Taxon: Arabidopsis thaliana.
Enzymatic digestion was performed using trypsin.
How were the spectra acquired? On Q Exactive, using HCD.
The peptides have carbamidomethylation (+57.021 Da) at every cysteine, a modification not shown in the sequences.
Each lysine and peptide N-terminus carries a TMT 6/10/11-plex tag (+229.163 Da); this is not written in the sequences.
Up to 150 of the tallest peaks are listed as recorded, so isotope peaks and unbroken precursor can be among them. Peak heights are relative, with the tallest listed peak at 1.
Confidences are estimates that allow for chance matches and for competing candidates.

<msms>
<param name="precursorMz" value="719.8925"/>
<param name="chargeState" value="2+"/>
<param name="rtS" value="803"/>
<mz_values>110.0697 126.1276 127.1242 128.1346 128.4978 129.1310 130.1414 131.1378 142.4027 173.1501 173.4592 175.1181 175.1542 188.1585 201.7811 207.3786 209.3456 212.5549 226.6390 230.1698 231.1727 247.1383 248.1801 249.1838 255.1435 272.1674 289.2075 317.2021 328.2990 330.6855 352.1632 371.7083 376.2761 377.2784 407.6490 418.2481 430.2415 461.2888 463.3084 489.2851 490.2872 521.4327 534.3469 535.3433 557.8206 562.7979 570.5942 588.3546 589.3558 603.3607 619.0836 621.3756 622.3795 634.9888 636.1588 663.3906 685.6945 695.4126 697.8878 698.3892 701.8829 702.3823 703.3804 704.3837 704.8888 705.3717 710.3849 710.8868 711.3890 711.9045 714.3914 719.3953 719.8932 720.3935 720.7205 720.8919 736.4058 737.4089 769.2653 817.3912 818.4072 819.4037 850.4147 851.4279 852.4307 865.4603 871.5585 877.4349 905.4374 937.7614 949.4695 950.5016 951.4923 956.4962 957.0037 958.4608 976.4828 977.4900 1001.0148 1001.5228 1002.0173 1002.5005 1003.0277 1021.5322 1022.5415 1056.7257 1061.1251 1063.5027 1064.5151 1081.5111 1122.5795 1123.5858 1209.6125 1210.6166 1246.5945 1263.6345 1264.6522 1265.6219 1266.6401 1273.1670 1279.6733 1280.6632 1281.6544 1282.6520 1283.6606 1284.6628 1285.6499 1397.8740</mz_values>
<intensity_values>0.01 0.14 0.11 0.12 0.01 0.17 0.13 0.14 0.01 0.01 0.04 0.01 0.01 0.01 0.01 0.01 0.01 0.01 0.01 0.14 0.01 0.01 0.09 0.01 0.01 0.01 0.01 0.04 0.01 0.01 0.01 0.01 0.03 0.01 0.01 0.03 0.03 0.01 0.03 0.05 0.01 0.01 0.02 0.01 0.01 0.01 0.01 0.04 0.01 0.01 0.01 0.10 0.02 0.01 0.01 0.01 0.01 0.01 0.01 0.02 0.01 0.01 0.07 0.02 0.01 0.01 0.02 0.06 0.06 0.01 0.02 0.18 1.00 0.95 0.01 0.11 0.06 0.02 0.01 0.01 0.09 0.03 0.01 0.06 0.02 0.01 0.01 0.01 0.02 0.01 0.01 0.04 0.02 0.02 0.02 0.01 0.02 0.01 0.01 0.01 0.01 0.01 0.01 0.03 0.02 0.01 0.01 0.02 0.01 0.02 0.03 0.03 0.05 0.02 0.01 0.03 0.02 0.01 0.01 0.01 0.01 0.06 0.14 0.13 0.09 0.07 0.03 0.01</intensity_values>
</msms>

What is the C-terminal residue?
K, lysine.

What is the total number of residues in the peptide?
It has 10 residues.

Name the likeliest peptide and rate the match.
STAVDDSASK
P(correct): 0.99

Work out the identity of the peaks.
| m/z | ion |
|---|---|
| 719.89 | prec++ |
| 720.39 | prec++ isotope |
| 129.13 | reporter |
| 131.14 | reporter |
| 230.17 | intact tag |
| 126.13 | reporter |
| 130.14 | reporter |
| 128.13 | reporter |
| 127.12 | reporter |
| 720.89 | prec++ 2nd isotope |
| 621.38 | y4 |
| 818.41 | b6 |
| 703.38 | b5 |
| 710.89 | prec-H2O++ |
| 736.41 | y5 |
| 711.39 | prec-H2O++ isotope |
| 851.43 | y6 |
| 489.29 | b3 |
| 317.20 | b1 |
| 950.50 | y7 |
| 588.35 | b4 |
| 376.28 | y1 |
| 819.40 | b6 isotope |
| 1021.53 | y8 |
| 463.31 | y2 |
| 418.25 | b2 |
| 1123.59 | y9 isotope |
| 1122.58 | y9 |
| 852.43 | y6 isotope |
| 905.44 | b7 |
| 704.38 | b5 isotope |
| 737.41 | y5 isotope |
| 622.38 | y4 isotope |
| 1063.50 | b9 |
| 976.48 | b8 |
| 1022.54 | y8 isotope |
| 534.35 | y3 |
| 977.49 | b8 isotope |
| 231.17 | intact tag isotope |
| 461.29 | a3 |
| 490.29 | b3 isotope |
| 603.36 | y4-H2O |
| 958.46 | b8-H2O |
| 589.36 | b4 isotope |
| 289.21 | a1 |
| 1064.52 | b9 isotope |
| 377.28 | y1 isotope |

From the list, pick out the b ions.
b1, b2, b3, b4, b5, b6, b7, b8 and b9.

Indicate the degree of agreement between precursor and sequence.
Referenced to the computed m/z of 719.8931, the error is -0.9 ppm.

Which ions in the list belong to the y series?
y1, y2, y3, y4, y5, y6, y7, y8 and y9.